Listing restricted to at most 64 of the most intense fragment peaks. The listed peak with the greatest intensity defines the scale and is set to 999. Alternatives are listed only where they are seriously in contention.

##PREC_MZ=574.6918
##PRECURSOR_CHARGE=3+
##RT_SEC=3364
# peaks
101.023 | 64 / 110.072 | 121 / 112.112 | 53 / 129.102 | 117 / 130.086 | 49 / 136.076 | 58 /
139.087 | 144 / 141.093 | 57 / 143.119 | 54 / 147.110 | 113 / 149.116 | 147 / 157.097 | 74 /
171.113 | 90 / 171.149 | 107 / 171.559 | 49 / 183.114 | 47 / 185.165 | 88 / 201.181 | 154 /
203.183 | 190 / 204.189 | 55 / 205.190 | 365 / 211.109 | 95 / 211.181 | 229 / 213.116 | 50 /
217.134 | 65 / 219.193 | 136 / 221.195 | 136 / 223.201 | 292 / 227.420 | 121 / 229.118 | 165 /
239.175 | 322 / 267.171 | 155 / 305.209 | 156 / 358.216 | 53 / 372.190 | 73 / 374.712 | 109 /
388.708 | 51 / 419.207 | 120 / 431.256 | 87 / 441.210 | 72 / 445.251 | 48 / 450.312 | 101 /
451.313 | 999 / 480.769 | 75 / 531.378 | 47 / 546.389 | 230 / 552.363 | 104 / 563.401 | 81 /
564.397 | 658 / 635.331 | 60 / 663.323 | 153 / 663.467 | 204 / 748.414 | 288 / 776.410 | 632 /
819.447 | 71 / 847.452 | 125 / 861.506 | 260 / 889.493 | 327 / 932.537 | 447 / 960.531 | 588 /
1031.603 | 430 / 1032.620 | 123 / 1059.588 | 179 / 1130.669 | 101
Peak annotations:
| m/z | ion |
|---|---|
| 358.216 | int. PFL |
| 388.708 | b6^2+ |
| 419.207 | b3 |
| 445.251 | b7^2+ |
| 451.313 | y1 |
| 480.769 | b8^2+ |
| 546.389 | y2-18 |
| 564.397 | y2 |
| 635.331 | a5 |
| 663.323 | b5 |
| 663.467 | y3 |
| 748.414 | a6 |
| 776.410 | b6 |
| 889.493 | b7 |
| 932.537 | a8 |
| 960.531 | b8 |
| 1031.603 | a9 |
| 1059.588 | b9 |
Leading candidate: FDRPFLIAVVLK[iTRAQ8plex] (confidence 99%)
Mods: an iTRAQ 8-plex tag on K12 | Calculated mass: 1721.0547 Da | Error: -0.6 ppm | Intensity explained: 50% | Bonds covered: 8 of 11 | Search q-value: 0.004 | From protein: Serpin domain-containing protein (LOC102174166, A0A452EWZ3) | Position in protein: 472-483 | Precursor neutral mass: 1721.054 Da

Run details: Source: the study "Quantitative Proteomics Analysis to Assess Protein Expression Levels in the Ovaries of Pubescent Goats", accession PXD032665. The sample was obtained from Capra hircus. Recorded for this sample: strain: Anhui white goat; material: ovary; itraq mix: prepubertal and pubertal ovaries. The sample was digested using trypsin. What were the spectra measured on? Q Exactive HF.